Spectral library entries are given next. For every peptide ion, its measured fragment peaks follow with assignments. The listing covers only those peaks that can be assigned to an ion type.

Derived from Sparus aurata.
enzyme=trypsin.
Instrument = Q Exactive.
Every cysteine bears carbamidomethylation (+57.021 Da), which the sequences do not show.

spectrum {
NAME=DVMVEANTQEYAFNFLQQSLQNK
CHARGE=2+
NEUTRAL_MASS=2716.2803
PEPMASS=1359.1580
187.107|34 a2
201.122|11 internal-SL
203.120|20 internal-VM-CO
215.102|77 b2
216.097|14 internal-NT
229.118|16 internal-VE
231.115|25 internal-VM
242.148|15 internal-LQ
261.154|36 y2
262.118|11 internal-FN
300.154|13 internal-VEA
329.181|10 internal-QSL
346.141|100 b3
360.156|17 internal-MVE
371.202|17 y3-H2O
372.185|26 y3-NH3
389.212|25 y3
445.209|42 b4
502.295|24 y4
574.252|23 b5
589.328|63 y5
645.289|26 b6
700.362|23 y6-NH3
717.387|43 y6
828.418|33 y7-NH3
845.445|49 y7
860.381|27 b8
958.529|44 y8
971.417|10 b9-NH3
1105.594|36 y9
1117.473|13 b10
1219.643|45 y10
1366.704|49 y11
1437.742|54 y12
1600.811|31 y13
1601.812|44 y13 isotope
1729.853|23 y14
1730.848|28 y14 isotope
1840.881|14 y15-NH3
1857.904|13 y15
1858.907|20 y15 isotope
1958.945|13 y16
1959.944|21 y16 isotope
2072.979|17 y17
2144.033|12 y18
}
Assignment confidence: 90%